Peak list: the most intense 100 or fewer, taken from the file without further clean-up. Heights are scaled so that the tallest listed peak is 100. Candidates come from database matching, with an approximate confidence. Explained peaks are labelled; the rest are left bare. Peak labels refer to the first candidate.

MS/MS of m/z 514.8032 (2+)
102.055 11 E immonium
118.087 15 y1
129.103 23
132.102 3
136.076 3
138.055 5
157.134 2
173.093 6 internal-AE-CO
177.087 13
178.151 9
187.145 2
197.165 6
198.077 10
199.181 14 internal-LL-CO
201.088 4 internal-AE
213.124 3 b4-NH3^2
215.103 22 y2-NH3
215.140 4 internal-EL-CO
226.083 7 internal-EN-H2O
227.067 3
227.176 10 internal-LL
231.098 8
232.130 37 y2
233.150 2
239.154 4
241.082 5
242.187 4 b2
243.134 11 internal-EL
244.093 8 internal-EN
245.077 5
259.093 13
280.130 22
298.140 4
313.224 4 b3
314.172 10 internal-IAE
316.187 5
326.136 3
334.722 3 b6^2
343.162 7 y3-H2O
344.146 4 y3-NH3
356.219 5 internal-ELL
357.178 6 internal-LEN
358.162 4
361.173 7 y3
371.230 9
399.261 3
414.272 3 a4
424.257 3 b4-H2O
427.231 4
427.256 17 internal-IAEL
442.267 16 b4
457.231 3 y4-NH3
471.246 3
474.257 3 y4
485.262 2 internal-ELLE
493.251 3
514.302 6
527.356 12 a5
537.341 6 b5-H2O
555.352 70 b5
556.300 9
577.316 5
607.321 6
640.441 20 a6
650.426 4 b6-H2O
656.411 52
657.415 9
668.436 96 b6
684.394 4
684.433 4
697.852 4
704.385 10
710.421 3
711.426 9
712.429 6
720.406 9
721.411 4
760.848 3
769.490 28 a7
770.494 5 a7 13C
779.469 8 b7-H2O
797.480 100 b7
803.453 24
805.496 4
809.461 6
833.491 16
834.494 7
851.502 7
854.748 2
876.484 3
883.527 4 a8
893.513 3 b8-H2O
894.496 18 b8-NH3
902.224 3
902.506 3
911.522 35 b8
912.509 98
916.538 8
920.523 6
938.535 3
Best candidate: KIAELLENV (confident)
Modified residues: none
Formula: C46H81N11O15
Cleavages seen: 7 of 8
Protein: Ubiquitin carboxyl-terminal hydrolase 10 (USP10, Q14694)
Position in protein: 395-403
Measured neutral mass: 1027.592 Da

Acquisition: Source species: Homo sapiens. Digestion enzyme: none used. The instrument was Orbitrap Fusion Lumos.